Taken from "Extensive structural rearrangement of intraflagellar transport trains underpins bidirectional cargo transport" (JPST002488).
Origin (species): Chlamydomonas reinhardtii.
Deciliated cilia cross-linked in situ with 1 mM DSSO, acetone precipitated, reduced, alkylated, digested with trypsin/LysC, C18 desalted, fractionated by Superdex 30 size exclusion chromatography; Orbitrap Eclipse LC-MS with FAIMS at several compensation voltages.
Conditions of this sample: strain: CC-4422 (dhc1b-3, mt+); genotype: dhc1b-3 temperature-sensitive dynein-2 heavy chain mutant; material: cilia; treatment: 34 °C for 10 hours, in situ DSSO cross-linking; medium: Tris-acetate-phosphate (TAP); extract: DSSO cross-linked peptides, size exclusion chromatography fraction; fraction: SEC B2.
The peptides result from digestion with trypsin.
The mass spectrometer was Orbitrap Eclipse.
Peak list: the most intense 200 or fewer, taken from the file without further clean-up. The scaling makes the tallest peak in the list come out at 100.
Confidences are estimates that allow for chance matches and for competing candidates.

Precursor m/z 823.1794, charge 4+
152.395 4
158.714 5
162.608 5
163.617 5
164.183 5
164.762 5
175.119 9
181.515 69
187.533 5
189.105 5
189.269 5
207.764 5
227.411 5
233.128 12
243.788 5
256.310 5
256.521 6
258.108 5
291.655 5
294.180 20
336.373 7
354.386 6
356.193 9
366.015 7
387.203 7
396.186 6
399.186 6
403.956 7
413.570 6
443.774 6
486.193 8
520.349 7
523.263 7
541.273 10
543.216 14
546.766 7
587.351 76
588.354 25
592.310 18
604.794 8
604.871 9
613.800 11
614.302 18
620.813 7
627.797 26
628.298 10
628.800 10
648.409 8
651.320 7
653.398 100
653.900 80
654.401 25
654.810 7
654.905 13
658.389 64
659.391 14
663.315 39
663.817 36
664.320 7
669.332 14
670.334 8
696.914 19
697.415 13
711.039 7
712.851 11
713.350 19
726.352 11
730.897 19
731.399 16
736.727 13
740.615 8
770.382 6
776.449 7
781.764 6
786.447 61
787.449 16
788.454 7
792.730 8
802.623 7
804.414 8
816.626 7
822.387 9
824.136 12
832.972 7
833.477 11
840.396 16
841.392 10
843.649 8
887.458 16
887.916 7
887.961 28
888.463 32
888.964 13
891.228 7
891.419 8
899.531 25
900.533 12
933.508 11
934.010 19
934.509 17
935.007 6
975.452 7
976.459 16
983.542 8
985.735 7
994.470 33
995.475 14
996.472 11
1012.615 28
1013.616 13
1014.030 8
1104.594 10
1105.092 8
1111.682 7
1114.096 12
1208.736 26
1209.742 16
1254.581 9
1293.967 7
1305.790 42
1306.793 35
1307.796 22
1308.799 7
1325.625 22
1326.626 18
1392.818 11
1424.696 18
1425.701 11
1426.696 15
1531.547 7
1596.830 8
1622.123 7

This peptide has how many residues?
It contains 39 residues.

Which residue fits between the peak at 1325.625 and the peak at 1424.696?
Gap of 99.071 observed, consistent with residue mass 99.068 for valine (V).

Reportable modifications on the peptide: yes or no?
None to report.

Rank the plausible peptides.
LGGGAGGAGAGGGPGPYAVGGSGGSASPPVLLQAPTLTR, probability 0.99

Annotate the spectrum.
- y1, 175.119
- y5++, 294.180
- b5, 356.193
- int. PPVLL, 520.349
- b8-H2O, 523.263
- b8, 541.273
- y5, 587.351
- y5 iso1, 588.354
- y11++, 604.871
- int. PPVLLQ, 648.409
- b10-H2O, 651.320
- y12++, 653.398
- y12++ iso1, 653.900
- y12++ iso2, 654.401
- y12++ iso3, 654.905
- y6, 658.389
- y6 iso1, 659.391
- b10, 669.332
- b10 iso1, 670.334
- y13++, 696.914
- y13++ iso1, 697.415
- b11, 726.352
- y7, 786.447
- y7 iso1, 787.449
- y7 iso2, 788.454
- y17++, 832.972
- y17++ iso1, 833.477
- b13, 840.396
- b13 iso1, 841.392
- y8, 899.531
- y8 iso1, 900.533
- y20++, 933.508
- y20++ iso1, 934.010
- y20++ iso2, 934.509
- y20++ iso3, 935.007
- b15-H2O, 976.459
- b15, 994.470
- b15 iso1, 995.475
- b15 iso2, 996.472
- y9, 1012.615
- y9 iso1, 1013.616
- y10, 1111.682
- y11, 1208.736
- y11 iso1, 1209.742
- b17, 1254.581
- y12, 1305.790
- y12 iso1, 1306.793
- y12 iso2, 1307.796
- y12 iso3, 1308.799
- b18, 1325.625
- b18 iso1, 1326.626
- y13, 1392.818
- b19, 1424.696
- b19 iso1, 1425.701
- b19 iso2, 1426.696

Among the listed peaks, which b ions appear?
b5, b8, b10, b11, b13, b15, b17, b18 and b19.

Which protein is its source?
Uncharacterized protein (CHLRE_08g382620v5, A0A2K3DI66), residues 681 to 719.

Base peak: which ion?
Peak at m/z 653.398, assigned y12++: the last 12 residues (PPVLLQAPTLTR), charge 2+.